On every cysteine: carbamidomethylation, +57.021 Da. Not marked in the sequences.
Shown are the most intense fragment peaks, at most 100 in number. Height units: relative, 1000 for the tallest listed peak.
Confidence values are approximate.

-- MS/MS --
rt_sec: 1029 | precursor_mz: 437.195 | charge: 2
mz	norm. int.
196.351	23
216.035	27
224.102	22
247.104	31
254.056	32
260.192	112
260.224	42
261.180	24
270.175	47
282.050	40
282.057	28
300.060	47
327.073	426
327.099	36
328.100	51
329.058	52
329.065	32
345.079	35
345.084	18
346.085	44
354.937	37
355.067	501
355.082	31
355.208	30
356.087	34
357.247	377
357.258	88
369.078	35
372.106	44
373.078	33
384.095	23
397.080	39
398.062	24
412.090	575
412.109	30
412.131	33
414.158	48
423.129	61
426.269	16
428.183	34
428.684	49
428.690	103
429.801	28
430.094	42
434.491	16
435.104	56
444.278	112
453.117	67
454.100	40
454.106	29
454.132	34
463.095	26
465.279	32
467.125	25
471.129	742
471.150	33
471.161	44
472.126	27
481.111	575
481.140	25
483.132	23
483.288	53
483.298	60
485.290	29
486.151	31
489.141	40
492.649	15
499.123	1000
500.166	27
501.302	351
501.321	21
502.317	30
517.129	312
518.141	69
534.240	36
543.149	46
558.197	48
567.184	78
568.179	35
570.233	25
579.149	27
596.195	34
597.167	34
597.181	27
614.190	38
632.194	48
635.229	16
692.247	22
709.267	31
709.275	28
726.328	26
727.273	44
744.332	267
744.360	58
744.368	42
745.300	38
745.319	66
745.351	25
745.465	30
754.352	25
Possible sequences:
- EY(ph)GSPLK, highly likely, 90%
Mods: phosphorylation on Y2; Formula: C36H57N8O15P; Monoisotopic mass: 872.3681 Da; Explained intensity: 46%; Bond coverage: 6 of 6
Peak annotations: {"260.192": "y(2)", "357.247": "y(3)", "444.278": "y(4)", "501.302": "y(5)", "744.332": "y(6)", "373.078": "b(2)", "430.094": "b(3)", "517.129": "b(4)", "614.190": "b(5)", "727.273": "b(6)", "426.269": "y(4)-18", "483.288": "y(5)-18", "726.328": "y(6)-18", "355.067": "b(2)-18", "412.090": "b(3)-18", "499.123": "b(4)-18", "709.267": "b(6)-18", "345.084": "a(2)", "428.183": "precursor-18^2+", "428.684": "precursor-17^2+"}

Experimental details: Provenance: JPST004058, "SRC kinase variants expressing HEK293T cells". Sample source (organism): Homo sapiens. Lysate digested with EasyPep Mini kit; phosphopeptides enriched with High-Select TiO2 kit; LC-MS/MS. Recorded for this sample: strain: HEK293T; material: cell lysate; extract: TiO2 phosphopeptide enrichment. Proteins were cut into peptides with trypsin.